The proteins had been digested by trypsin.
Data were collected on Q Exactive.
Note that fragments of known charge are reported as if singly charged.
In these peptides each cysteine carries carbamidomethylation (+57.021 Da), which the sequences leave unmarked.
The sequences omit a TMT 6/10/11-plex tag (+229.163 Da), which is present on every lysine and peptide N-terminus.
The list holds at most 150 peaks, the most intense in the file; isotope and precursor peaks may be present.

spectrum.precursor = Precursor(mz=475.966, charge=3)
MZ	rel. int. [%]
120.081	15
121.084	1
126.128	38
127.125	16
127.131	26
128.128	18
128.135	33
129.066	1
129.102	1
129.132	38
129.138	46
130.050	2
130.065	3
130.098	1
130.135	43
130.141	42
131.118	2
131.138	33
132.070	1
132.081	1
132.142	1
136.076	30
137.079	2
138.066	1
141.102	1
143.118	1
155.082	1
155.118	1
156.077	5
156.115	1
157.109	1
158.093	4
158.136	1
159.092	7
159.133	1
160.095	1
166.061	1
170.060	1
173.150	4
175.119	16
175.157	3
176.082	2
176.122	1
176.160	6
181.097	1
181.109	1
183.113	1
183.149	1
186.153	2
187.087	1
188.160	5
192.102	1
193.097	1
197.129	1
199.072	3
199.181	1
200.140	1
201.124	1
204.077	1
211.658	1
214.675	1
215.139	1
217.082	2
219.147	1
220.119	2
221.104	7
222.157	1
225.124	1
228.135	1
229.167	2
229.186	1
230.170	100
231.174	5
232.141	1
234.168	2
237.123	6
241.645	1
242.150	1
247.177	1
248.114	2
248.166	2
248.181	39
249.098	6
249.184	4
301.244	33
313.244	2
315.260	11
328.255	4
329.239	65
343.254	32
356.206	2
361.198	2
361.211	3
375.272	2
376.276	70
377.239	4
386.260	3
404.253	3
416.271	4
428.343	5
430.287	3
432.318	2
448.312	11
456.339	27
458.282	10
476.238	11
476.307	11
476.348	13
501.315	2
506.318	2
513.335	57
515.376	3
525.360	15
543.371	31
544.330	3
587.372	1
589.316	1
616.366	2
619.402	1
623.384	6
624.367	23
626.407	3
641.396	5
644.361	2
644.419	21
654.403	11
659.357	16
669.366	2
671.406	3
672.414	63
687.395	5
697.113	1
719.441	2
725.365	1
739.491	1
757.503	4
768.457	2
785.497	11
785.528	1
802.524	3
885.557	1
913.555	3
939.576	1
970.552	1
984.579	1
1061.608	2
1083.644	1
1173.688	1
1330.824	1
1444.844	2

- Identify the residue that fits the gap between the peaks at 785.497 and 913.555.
  The match is glutamine (Q): gap 128.058, residue mass 128.059.

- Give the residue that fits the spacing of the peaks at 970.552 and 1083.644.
  Peak-to-peak difference 113.092; matches leucine or isoleucine (L/I), residue mass 113.084.

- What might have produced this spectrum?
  {"LISELQHK": "firm, 99%"}

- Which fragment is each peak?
  376.276 = y1, 513.335 = y2, 641.396 = y3, 970.552 = y6, 1083.644 = y7, 343.254 = b1, 456.339 = b2, 543.371 = b3, 672.414 = b4, 785.497 = b5, 913.555 = b6, 623.384 = y3-H2O, 624.367 = y3-NH3, 525.360 = b3-H2O, 654.403 = b4-H2O, 315.260 = a1, 428.343 = a2, 515.376 = a3, 644.419 = a4, 757.503 = a5, 885.557 = a6, 183.113 = internal IS-H2O, 199.072 = internal SE-H2O, 201.124 = internal IS, 217.082 = internal SE, 242.150 = internal LQ, 230.170 = whole tag, 126.128 = reporter, 127.125 = reporter, 127.131 = reporter, 128.128 = reporter, 128.135 = reporter, 129.132 = reporter, 129.138 = reporter, 130.135 = reporter, 130.141 = reporter, 131.138 = reporter, 132.142 = reporter M+1, 231.174 = whole tag M+1